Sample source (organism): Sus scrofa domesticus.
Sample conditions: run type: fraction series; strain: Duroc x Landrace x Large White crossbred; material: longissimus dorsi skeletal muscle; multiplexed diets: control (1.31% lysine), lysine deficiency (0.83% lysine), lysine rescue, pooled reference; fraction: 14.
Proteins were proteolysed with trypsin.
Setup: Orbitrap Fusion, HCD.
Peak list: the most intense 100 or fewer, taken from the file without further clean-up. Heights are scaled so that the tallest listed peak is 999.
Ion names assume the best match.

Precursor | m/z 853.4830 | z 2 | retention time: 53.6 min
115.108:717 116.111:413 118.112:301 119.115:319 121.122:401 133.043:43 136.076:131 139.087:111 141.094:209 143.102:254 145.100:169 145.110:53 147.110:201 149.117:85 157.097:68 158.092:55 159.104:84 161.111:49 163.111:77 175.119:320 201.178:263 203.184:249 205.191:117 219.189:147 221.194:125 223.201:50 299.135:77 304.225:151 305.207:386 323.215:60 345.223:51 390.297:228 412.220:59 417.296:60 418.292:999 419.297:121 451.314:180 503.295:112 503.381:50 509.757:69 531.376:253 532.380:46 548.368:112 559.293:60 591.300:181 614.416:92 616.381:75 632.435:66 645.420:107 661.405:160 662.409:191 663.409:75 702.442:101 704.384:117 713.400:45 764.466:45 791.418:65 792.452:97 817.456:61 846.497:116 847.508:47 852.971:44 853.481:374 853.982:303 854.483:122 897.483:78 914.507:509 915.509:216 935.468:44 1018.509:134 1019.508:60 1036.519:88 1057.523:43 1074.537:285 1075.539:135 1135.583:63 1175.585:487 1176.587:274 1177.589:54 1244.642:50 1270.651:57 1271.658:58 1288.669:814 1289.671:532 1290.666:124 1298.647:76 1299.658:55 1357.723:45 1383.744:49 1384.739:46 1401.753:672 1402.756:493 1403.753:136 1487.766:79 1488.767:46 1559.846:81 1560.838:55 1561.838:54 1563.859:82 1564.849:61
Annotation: 418.292: b1; 1288.669: y12; 115.108: reporter; 1401.753: b11-NH3; 1289.671: y12 isotope; 914.507: y9; 1402.756: b11-NH3 isotope; 1175.585: y11; 116.111: reporter; 121.122: reporter; 853.481: p 2+; 175.119: y1; 119.115: reporter; 853.982: p 2+ isotope; 118.112: reporter; 1074.537: y10; 1176.587: y11 isotope; 531.376: b2; 390.297: a1; 915.509: y9 isotope; 1403.753: b11-NH3 2nd isotope; 1075.539: y10 isotope; 1290.666: y12 2nd isotope; 854.483: p 2+ 2nd isotope; 419.297: b1 isotope; 503.295: y5; 792.452: b4; 614.416: b3-H2O; 897.483: y9-NH3; 299.135: int PSN; 616.381: y6; 632.435: b3; 817.456: y8; 412.220: int PSNL; 1271.658: y12-NH3; 1270.651: y12-H2O; 158.092: y1-NH3; 1177.589: y11 2nd isotope; 345.223: y3; 503.381: a2; 532.380: b2 isotope; 764.466: a4; 713.400: y7-NH3; 133.043: C(cam) immonium; 1057.523: y10-NH3
Assignment: (+304.21)-ILTC(+57.02)PSNLGTGLR
Certainty: 99%
PTMs: an iTRAQ 8-plex tag on the N-terminus and carbamidomethylation on C4 | Molecular formula: C66[13C]7H128N21[15N]O22S | Calculated mass: 1704.9499 Da | Precursor mass error: +0.9 ppm | Intensity explained: 65% | Neutral mass: 1704.951 Da | Cleavage: one end was not made by the enzyme | Residues whose order the peaks leave open: S6-N7, G9-T10, G11-L12